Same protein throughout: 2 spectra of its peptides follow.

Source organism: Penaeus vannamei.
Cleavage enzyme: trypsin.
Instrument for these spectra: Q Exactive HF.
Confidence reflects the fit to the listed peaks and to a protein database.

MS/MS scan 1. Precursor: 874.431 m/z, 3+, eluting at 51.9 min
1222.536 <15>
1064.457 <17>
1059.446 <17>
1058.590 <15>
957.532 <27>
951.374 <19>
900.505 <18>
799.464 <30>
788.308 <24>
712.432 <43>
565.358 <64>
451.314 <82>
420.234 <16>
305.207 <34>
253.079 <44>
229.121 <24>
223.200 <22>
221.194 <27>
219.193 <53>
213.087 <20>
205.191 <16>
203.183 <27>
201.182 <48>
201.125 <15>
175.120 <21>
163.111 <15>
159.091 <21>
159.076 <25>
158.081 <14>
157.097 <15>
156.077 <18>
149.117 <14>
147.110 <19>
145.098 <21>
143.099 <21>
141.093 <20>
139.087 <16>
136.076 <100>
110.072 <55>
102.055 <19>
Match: TGLPMSVEEDYIVETGTSFNK[iTRAQ8plex]
Confidence in the match: high
Could also be: none
Fragment assignments:
1222.536 <15> b11
1064.457 <17> ?
1059.446 <17> b10
1058.590 <15> y7
957.532 <27> y6
951.374 <19> ?
900.505 <18> y5
799.464 <30> y4
788.308 <24> ?
712.432 <43> y3
565.358 <64> y2
451.314 <82> y1
420.234 <16> ?
305.207 <34> ?
253.079 <44> ?
229.121 <24> ?
223.200 <22> ?
221.194 <27> ?
219.193 <53> ?
213.087 <20> ?
205.191 <16> ?
203.183 <27> ?
201.182 <48> ?
201.125 <15> ?
175.120 <21> ?
163.111 <15> ?
159.091 <21> ?
159.076 <25> b2
158.081 <14> ?
157.097 <15> ?
156.077 <18> ?
149.117 <14> ?
147.110 <19> ?
145.098 <21> ?
143.099 <21> ?
141.093 <20> ?
139.087 <16> ?
136.076 <100> Imm-Y
110.072 <55> ?
102.055 <19> Imm-E

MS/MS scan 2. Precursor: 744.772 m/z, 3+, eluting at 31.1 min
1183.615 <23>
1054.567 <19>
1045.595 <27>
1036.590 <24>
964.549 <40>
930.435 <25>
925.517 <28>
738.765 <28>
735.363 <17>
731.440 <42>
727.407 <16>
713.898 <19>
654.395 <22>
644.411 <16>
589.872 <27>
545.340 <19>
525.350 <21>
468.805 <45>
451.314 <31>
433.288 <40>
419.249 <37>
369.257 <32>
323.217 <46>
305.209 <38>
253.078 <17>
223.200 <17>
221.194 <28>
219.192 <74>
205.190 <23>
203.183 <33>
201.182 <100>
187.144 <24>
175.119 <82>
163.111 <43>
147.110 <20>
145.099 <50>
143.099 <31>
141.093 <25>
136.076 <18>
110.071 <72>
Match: [iTRAQ8plex]-K[iTRAQ8plex]QALEEGHSVTAVVR
Confidence in the match: high
Could also be: none
Fragment assignments:
1183.615 <23> y11
1054.567 <19> y10
1045.595 <27> ?
1036.590 <24> ?
964.549 <40> ?
930.435 <25> ?
925.517 <28> y9
738.765 <28> parent-H2O^3
735.363 <17> ?
731.440 <42> y7
727.407 <16> ?
713.898 <19> ?
654.395 <22> b6^2
644.411 <16> y6
589.872 <27> b5^2
545.340 <19> y5
525.350 <21> b4^2
468.805 <45> b3^2
451.314 <31> ?
433.288 <40> b2^2
419.249 <37> ?
369.257 <32> b1^2
323.217 <46> ?
305.209 <38> ?
253.078 <17> ?
223.200 <17> ?
221.194 <28> ?
219.192 <74> ?
205.190 <23> ?
203.183 <33> ?
201.182 <100> ?
187.144 <24> ?
175.119 <82> y1
163.111 <43> ?
147.110 <20> ?
145.099 <50> ?
143.099 <31> ?
141.093 <25> ?
136.076 <18> ?
110.071 <72> Imm-H

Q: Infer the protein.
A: Putative flavin reductase (NADPH)-like isoform X1 (C7M84_016822, A0A3R7PFX0).

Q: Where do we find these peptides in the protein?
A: KQALEEGHSVTAVVR (18-32), TGLPMSVEEDYIVETGTSFNK (167-187).

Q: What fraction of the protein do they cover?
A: Out of 221 residues, 36; that is 16%.